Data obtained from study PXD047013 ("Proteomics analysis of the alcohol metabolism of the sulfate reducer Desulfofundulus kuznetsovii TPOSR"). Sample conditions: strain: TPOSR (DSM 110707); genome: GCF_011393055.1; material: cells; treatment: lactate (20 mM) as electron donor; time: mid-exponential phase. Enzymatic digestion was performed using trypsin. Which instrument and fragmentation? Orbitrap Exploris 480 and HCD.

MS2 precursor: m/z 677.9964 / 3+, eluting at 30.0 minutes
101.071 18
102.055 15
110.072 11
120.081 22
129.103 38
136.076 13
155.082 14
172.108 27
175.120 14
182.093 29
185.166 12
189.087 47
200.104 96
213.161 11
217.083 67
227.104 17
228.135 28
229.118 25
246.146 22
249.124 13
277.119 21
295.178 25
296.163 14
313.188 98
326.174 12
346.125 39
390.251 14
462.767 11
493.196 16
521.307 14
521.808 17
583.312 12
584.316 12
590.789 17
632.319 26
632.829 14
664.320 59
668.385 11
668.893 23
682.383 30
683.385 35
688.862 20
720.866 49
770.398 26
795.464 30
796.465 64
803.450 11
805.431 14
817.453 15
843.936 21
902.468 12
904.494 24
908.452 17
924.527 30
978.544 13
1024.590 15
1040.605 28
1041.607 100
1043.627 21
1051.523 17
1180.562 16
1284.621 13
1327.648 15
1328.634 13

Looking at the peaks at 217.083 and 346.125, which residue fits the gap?
The distance between the peaks is 129.042, which fits the residue mass of glutamate (E), 129.043.

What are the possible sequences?
SEEFVIFEM(ox)SGQEIKSR - confident, 99%

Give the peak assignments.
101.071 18 imm(Q)
102.055 15 imm(E)
110.072 11 ?
120.081 22 imm(F)
129.103 38 ?
136.076 13 ?
155.082 14 ?
172.108 27 ?
175.120 14 y1
182.093 29 ?
185.166 12 ?
189.087 47 a2
200.104 96 ?
213.161 11 ?
217.083 67 b2
227.104 17 ?
228.135 28 ?
229.118 25 ?
246.146 22 ?
249.124 13 ?
277.119 21 ?
295.178 25 ?
296.163 14 ?
313.188 98 ?
326.174 12 ?
346.125 39 b3
390.251 14 y3
462.767 11 ?
493.196 16 b4
521.307 14 ?
521.808 17 ?
583.312 12 ?
584.316 12 ?
590.789 17 y10(2+)
632.319 26 y11-CH4SO(2+)
632.829 14 ?
664.320 59 y11(2+)
668.385 11 ?
668.893 23 ?
682.383 30 ?
683.385 35 ?
688.862 20 y12-CH4SO(2+)
720.866 49 y12(2+)
770.398 26 y13(2+)
795.464 30 ?
796.465 64 ?
803.450 11 ?
805.431 14 ?
817.453 15 y7
843.936 21 y14(2+)
902.468 12 ?
904.494 24 y8
908.452 17 y15(2+)
924.527 30 ?
978.544 13 ?
1024.590 15 ?
1040.605 28 ?
1041.607 100 ?
1043.627 21 ?
1051.523 17 y9
1180.562 16 y10
1284.621 13 ?
1327.648 15 y11
1328.634 13 ?

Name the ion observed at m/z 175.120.
The identity of the m/z 175.120 peak is y1: the last residue (R), charge 1+.

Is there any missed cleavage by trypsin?
Cleavage did not occur after K15; the total is 1.

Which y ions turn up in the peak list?
y1, y3, y7, y8, y9, y10, y11, y12, y13, y14 and y15.